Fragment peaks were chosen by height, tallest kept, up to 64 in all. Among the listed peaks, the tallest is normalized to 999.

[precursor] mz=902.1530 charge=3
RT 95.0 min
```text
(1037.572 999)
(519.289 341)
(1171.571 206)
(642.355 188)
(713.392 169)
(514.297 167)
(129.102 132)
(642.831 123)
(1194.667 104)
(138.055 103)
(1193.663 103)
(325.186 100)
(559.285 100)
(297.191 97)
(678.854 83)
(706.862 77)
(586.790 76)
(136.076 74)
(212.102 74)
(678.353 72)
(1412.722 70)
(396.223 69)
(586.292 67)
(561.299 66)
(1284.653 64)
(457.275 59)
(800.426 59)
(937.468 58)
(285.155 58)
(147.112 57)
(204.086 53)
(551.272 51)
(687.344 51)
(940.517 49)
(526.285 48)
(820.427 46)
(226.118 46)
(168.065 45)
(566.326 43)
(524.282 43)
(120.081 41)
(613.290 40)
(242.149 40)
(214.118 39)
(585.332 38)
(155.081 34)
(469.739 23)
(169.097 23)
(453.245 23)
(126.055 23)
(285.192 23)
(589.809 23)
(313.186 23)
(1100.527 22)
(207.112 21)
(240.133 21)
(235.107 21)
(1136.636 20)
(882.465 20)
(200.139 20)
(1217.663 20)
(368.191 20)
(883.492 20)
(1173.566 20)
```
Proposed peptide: YAPAGVGALGDAGALAGVGVPGGLAGAGPAAAK - very strong
Modified residues: none; Cleavages seen: 19 of 32; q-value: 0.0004; Organism: Equus caballus
Marked peaks: 147.112: y1 +K, 457.275: y5, 514.297: y6 +G, 585.332: y7 +A, 642.355: y8 +G, 713.392: y9 +A, 883.492: y11 +GL, 940.517: y12 +G, 1037.572: y13 +P, 519.289: y13^2, 1136.636: y14 +V, 1193.663: y15 +G, 235.107: b2 +YA, 559.285: b6, 687.344: b8 +GA, 800.426: b9 +L, 1100.527: b13, 1171.571: b14 +A, 1284.653: b15 +L, 1412.722: b17 +AG, 129.102: y1-H2O, 200.139: y2-H2O, 207.112: a2, 155.081: internal PG, 169.097: internal AP, 212.102: internal PGG, 214.118: internal GVG, 226.118: internal PAG, 240.133: internal APA, 242.149: internal GAL, 285.155: internal AGVG, 313.186: internal AGAL, 325.186: internal PAGV, 396.223: internal PGGLA, 453.245: internal PAGVGA, 136.076: imm. Y, 1194.667: y15 13C

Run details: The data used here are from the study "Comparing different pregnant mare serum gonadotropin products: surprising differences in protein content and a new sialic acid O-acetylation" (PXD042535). Organism: Equus caballus. Sample conditions: material: pregnant mare serum gonadotropin product; product: company D. Proteolysis: trypsin. Spectra from Q Exactive.